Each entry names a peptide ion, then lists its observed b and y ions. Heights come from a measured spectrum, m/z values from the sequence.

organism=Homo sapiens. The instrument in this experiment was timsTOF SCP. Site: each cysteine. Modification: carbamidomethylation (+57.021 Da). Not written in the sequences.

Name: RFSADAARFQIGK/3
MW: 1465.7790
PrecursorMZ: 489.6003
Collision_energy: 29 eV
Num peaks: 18
317.22 31 y3
391.21 20 b3
438.23 40 b8(2+)
445.28 32 y4
445.76 22 y8(2+)
462.25 11 b4
503.28 16 y9(2+)
511.76 67 b9(2+)
575.79 100 b10(2+)
577.27 67 b5
592.35 6 y5
632.33 40 b11(2+)
648.31 36 b6
655.85 33 y12(2+)
660.84 39 b12(2+)
719.35 6 b7
748.45 11 y6
819.48 33 y7

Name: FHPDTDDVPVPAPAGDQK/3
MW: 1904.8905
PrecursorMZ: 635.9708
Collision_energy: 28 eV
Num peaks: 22
275.17 22 y2
285.13 21 b2
308.16 24 y6(2+)
382.19 16 b3
392.20 35 y8(2+)
414.66 5 b7(2+)
447.22 22 y4
464.20 34 b8(2+)
490.26 58 y10(2+)
512.72 73 b9(2+)
518.26 7 y5
562.26 19 b10(2+)
615.31 41 y6
686.35 19 y7
713.29 18 b6
783.40 100 y8
811.39 15 y16(2+)
828.32 21 b7
882.47 24 y9
927.38 75 b8
979.52 22 y10
1123.51 15 b10

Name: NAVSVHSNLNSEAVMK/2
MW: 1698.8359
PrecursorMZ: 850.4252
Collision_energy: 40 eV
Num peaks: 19
278.15 59 y2
285.16 65 b3
372.19 87 b4
377.22 57 y3
448.26 95 y4
471.26 42 b5
577.30 48 y5
608.32 39 b6
664.33 100 y6
695.35 29 b7
778.38 41 y7
809.39 58 b8
891.46 49 y8
922.47 48 b9
1005.50 43 y9
1036.52 56 b10
1092.54 16 y10
1323.63 53 b13
1415.69 52 y13

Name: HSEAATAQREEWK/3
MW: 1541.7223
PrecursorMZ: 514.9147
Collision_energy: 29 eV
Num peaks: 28
225.10 31 b2
299.14 59 b6(2+)
333.19 100 y2
354.14 78 b3
398.68 70 b8(2+)
425.18 44 b4
462.23 46 y3
473.74 88 y7(2+)
476.73 70 b9(2+)
496.22 53 b5
524.26 61 y8(2+)
541.25 51 b10(2+)
559.78 58 y9(2+)
591.28 60 y4
595.30 54 y10(2+)
597.26 49 b6
605.78 73 b11(2+)
659.82 63 y11(2+)
698.82 60 b12(2+)
703.34 63 y12(2+)
747.38 22 y5
796.36 25 b8
875.44 34 y6
946.47 53 y7
1047.52 35 y8
1118.56 37 y9
1189.60 81 y10
1210.54 25 b11